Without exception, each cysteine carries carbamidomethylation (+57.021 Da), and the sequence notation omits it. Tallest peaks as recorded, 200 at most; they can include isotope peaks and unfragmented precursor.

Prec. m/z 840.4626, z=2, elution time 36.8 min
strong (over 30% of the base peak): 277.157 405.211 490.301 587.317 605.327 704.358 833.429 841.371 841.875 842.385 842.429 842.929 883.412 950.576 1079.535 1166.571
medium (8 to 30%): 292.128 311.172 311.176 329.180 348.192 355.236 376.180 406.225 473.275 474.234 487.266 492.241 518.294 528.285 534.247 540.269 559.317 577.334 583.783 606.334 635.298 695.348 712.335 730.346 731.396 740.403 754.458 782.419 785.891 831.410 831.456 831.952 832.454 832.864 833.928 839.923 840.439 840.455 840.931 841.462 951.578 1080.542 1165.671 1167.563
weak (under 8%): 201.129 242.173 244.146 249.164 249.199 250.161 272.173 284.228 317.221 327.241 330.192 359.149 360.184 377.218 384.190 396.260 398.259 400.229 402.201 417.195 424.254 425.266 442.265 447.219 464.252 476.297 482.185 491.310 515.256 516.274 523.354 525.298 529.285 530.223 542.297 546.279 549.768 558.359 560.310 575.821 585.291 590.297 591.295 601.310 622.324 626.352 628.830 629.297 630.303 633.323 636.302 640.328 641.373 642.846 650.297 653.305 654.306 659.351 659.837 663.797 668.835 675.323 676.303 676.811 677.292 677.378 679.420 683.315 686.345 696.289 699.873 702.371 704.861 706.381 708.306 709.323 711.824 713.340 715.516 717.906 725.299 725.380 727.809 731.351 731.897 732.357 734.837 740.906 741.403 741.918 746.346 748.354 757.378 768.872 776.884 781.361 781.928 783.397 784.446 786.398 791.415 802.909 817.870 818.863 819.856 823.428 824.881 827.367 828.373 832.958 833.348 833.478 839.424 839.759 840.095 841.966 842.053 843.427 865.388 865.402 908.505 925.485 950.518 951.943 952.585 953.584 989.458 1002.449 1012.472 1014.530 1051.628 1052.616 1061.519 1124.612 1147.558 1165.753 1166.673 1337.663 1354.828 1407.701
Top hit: VTQWNTPVLLQQPR
Match probability: 0.99
Lower-ranked matches: n/a
Modified residues: none
Formula: C76H122N22O21
Calculated mass: 1678.9155 Da
Error: -2.9 ppm
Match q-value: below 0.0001
Measured neutral mass: 1678.911 Da
Fragment ions: 272.173 [y2], 311.172 [b3-H2O], 329.180 [b3], 400.229 [y3], 487.266 [a4], 515.256 [b4], 528.285 [y4], 529.285 [y4 isotope], 601.310 [a5], 629.297 [b5], 641.373 [y5], 712.335 [b6-H2O], 713.340 [b6-H2O isotope], 730.346 [b6], 731.351 [b6 isotope], 731.396 [y12-H2O^2], 731.897 [y12-H2O^2 isotope], 732.357 [b6 2nd isotope], 740.403 [y12^2], 740.906 [y12^2 isotope], 754.458 [y6], 781.928 [y13-H2O^2], 782.419 [y13-NH3^2], 831.456 [p-H2O^2], 831.952 [p-NH3^2], 832.454 [p-NH3^2 isotope], 832.958 [p-NH3^2 2nd isotope], 840.455 [p^2], 950.576 [y8], 951.578 [y8 isotope], 952.585 [y8 2nd isotope], 953.584 [y8 3rd isotope], 1051.628 [y9], 1165.671 [y10], 1166.673 [y10 isotope]

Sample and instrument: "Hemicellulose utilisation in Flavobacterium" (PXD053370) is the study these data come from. The sample originates from Flavobacterium sp. F52. The sample: strain: DSM2064 (UW101); material: whole cells; medium: minimal A medium with xyloglucan. Digestion of the proteins employed trypsin. The mass spectrometer was Orbitrap Fusion.